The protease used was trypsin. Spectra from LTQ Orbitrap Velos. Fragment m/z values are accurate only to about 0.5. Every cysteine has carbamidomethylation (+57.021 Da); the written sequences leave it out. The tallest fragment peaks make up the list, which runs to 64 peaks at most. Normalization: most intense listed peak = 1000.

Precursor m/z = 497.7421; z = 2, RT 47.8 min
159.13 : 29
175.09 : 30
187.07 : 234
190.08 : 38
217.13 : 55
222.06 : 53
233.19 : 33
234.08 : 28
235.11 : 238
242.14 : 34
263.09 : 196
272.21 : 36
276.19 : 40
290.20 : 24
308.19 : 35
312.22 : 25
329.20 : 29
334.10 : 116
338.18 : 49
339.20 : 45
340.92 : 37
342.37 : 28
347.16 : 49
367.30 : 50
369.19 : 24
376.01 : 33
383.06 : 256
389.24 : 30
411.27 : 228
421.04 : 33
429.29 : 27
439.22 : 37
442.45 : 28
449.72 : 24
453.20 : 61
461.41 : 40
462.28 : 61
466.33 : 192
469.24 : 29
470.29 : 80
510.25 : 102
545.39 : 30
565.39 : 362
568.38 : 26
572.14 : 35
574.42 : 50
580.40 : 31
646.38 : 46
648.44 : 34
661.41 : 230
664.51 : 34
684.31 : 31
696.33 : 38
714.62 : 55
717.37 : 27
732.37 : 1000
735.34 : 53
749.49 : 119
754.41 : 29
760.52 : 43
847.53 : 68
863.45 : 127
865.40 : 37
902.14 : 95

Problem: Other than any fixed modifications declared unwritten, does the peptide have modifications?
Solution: No modification to report.

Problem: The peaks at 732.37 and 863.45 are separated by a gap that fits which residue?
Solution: The observed gap, 131.08, agrees with the residue mass of methionine (M), 131.04.

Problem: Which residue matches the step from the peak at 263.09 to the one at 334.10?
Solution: That is a gap of 71.01, so it matches alanine (A) (residue mass 71.04).

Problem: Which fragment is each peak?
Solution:
mz,ion
235.11,a2
263.09,b2
276.19,y2
329.20,y3-H2O
334.10,b3
347.16,y3
661.41,y6
732.37,y7
863.45,y8

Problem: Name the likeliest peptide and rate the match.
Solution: MMASNLAEK
Assignment confidence: 99%
Runners-up: none found

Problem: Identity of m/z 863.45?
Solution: Assignment for m/z 863.45: y8, i.e. the last 8 residues (MASNLAEK), charge 1+.

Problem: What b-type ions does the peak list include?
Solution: b2 and b3.

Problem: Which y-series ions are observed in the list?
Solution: y2, y3, y6, y7 and y8.